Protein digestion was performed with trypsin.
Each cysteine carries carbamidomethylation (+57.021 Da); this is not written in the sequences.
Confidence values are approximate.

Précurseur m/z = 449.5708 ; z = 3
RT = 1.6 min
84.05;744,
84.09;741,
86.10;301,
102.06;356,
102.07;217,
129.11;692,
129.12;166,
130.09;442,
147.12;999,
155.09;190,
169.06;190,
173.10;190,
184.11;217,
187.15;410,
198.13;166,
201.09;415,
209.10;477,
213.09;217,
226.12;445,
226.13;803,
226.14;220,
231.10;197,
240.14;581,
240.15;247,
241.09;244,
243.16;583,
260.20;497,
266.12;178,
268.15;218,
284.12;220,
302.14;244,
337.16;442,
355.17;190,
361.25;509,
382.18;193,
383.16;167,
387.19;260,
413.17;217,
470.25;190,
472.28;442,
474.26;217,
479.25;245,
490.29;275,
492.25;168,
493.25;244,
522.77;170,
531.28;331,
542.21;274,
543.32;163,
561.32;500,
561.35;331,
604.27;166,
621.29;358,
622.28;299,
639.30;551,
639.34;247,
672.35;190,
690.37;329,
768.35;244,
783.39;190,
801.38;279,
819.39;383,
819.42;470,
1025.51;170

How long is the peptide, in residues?
Peptide length = 12 residues.

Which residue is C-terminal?
Residue: lysine (K).

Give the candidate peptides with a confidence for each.
EGVNKEEAETIK
Probability: 99%
Alternatives: none

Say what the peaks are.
{"639.30": "b6-H2O", "361.25": "y3", "561.32": "y5", "260.20": "y2", "819.42": "y7", "472.28": "y4-H2O", "531.28": "y9 2+", "690.37": "y6", "801.38": "y7-H2O", "490.29": "y4", "387.19": "int KEE", "768.35": "b7-H2O", "474.26": "y8 2+", "382.18": "b4-H2O", "169.06": "b2-H2O", "672.35": "y6-H2O", "522.77": "y9-NH3 2+", "383.16": "b4-NH3", "543.32": "y5-H2O"}

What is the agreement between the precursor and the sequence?
Error in ppm: +13.4 (calculated m/z 449.5648).